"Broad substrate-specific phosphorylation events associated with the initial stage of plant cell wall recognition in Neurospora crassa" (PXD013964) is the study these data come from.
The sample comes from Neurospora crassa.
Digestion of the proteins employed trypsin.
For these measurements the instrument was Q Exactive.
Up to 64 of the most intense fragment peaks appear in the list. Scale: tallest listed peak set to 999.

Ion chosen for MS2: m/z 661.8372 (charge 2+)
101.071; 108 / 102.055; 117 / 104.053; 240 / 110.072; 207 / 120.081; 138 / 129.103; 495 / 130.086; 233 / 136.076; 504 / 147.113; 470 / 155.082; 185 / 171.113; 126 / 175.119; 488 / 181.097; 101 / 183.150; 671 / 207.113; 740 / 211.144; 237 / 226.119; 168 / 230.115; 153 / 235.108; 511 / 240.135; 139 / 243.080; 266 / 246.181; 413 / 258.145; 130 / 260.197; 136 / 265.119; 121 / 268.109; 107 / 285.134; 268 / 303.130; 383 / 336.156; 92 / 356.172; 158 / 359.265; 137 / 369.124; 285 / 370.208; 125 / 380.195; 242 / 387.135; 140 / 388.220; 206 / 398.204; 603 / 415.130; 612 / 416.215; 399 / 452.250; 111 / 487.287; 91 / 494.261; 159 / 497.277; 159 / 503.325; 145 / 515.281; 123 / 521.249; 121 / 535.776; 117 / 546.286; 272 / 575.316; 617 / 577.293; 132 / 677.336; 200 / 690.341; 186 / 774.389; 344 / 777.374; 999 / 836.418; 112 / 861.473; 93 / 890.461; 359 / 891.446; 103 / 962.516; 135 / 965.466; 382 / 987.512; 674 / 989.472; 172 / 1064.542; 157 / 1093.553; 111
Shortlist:
* AYTPISDGTLER - highly likely, 90%
Formula: C57H91N15O21
Monoisotopic mass: 1321.6514 Da
Cleavages seen: 7 of 11
Measured neutral mass: 1321.660 Da
Fragment assignments:
| m/z | ion |
|---|---|
| 102.055 | Imm-E |
| 136.076 | Imm-Y |
| 175.119 | y1 |
| 207.113 | a2 |
| 235.108 | b2 |
| 336.156 | b3 |
| 494.261 | y9++ |
| 535.776 | y10-H2O++ |
| 575.316 | y5 |
| 690.341 | y6 |
| 777.374 | y7 |
| 890.461 | y8 |
| 987.512 | y9 |